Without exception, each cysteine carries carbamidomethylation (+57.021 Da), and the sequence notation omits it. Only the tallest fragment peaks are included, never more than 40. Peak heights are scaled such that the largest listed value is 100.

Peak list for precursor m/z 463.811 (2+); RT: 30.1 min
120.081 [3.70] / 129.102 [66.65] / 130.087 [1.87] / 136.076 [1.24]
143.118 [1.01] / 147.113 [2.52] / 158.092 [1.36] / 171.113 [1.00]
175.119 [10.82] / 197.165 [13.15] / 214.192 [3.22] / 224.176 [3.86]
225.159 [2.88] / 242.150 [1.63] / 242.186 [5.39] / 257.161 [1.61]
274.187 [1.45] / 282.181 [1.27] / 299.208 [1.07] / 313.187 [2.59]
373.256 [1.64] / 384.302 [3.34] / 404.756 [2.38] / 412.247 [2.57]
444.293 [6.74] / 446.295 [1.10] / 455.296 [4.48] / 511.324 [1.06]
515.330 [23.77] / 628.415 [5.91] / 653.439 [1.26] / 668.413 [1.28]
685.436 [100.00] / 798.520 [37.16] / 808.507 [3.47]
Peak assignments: y1 = 175.119, y2 = 274.187, y3 = 373.256, y4 = 444.293, y5 = 515.330, y6 = 628.415, y7 = 685.436, y8 = 798.520, b2 = 242.186, b3 = 299.208, b7 = 653.439, y1-17 = 158.092, y2-17 = 257.161, y7-17 = 668.413, b2-18 = 224.176, b2-17 = 225.159, b3-17 = 282.181, a2 = 214.192, precursor-17(2+) = 455.296, internal-IG-28 = 143.118, internal-IG = 171.113, internal-GIA = 242.150, internal-GIAA = 313.187
Proposed peptide: KIGIAAVVR
Assignment confidence: 0.99
Lower-ranked matches: none in contention
Elemental formula: C42H79N13O10 | Explained intensity: 68% | Backbone bonds with an ion: 8 of 8

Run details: The sample: run type: standard. Acquired with HCD fragmentation. No biological sample was used; the peptides were synthesised.